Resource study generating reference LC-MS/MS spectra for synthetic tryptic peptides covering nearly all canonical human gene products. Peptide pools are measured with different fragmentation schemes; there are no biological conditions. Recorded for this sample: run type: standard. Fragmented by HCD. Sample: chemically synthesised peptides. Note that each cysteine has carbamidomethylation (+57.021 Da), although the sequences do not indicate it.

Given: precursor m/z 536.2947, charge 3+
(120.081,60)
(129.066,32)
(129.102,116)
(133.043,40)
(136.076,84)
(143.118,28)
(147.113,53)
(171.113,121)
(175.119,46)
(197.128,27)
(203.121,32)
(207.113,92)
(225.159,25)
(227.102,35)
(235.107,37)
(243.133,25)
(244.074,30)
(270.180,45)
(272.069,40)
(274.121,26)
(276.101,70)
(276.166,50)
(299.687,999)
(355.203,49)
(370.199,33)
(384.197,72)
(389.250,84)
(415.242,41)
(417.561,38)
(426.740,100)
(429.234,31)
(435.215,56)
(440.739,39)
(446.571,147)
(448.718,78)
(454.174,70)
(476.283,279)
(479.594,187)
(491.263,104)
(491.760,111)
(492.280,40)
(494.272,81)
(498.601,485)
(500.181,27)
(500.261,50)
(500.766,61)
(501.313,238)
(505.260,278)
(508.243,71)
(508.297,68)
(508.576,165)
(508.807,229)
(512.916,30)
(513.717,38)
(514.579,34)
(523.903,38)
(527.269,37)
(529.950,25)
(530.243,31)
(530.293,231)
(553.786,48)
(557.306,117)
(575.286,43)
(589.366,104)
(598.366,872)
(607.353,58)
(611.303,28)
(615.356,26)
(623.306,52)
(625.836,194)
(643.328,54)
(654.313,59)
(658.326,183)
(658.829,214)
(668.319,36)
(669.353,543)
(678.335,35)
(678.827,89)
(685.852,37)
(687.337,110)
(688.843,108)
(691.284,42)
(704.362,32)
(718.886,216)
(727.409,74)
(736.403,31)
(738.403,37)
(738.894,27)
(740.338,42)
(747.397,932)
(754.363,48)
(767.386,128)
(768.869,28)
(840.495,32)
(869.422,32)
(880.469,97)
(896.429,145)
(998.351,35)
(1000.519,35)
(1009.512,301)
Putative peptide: IGVSHLCLEPPKTR
Confidence: 0.99
Chemical formula: C70H119N21O20S; Calculated mass: 1605.8661 Da; Share of listed intensity explained: 63%; Measured neutral mass: 1605.862 Da; Residues whose order the peaks leave open: P11-K12
Matched peaks: y5^2 299.687 | y13^2 747.397 | y5 598.366 | y11^2 669.353 | y13^3 498.601 | b9 1009.512 | b9^2 505.260 | y4 501.313 | prec-H2O^3 530.293 | y12^2 718.886 | y10^2 625.836 | y12^3 479.594 | y11^3 446.571 | b7 767.386 | b2 171.113 | y9^2 557.306 | y8-H2O^2 491.760 | b8 880.469 | b5 494.272 | y6 727.409 | b7^2 384.197 | y8^2 500.766 | b6 607.353 | y2 276.166 | y6-H2O^2 355.203 | b10^2 553.786 | y1 175.119 | b3 270.180 | imm. C(cam) 133.043 | b8^2 440.739 | EP internal 227.102 | y8 1000.519 | y7 840.495 | a2 143.118 | LC internal 274.121 | LE internal 243.133